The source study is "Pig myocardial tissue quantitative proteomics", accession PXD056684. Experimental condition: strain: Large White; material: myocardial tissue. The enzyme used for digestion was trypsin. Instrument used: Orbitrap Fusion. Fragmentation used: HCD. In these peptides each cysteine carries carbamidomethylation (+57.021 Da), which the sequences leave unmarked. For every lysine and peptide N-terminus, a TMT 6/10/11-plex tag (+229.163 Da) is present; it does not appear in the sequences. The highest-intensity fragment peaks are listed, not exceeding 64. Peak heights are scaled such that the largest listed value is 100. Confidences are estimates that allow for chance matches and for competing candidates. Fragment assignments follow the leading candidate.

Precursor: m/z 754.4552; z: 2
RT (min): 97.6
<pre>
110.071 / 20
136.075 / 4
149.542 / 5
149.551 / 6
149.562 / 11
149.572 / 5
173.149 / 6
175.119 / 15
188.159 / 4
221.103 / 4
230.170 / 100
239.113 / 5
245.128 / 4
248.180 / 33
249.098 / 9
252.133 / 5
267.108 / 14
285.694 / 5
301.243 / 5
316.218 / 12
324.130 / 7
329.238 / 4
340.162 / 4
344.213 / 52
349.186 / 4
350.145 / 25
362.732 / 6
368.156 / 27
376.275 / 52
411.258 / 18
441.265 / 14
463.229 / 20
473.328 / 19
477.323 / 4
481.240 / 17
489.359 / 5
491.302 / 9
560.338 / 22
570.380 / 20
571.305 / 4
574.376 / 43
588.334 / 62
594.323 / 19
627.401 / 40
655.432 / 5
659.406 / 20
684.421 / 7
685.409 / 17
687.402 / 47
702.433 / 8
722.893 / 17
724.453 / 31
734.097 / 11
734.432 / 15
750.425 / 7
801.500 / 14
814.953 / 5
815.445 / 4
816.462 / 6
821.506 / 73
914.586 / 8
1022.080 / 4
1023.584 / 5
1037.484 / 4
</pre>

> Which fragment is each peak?
cleaved tag (230.170), int PF (245.128), int PPG (252.133), a1 (316.218), b1 (344.213), int PPGP (349.186), y5++ (362.732), y1 (376.275), y6++ (411.258), b2 (441.265), y2 (473.328), a3 (560.338), y3 (570.380), b3-NH3 (571.305), b3 (588.334), y4 (627.401), a4 (659.406), b4 (687.402), y5 (724.453), y6 (821.506)

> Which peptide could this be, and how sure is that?
NPFVPPGPPK (confidence 99%)

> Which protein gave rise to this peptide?
Titin (A0A480SN35), residues 18589 to 18598; the same sequence is also encoded elsewhere (other genes: 19).

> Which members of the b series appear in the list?
b1, b2, b3 and b4.

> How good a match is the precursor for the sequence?
The theoretical value, m/z 754.4555, yields a relative error of -0.4 ppm.

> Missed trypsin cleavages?
The peptide contains none.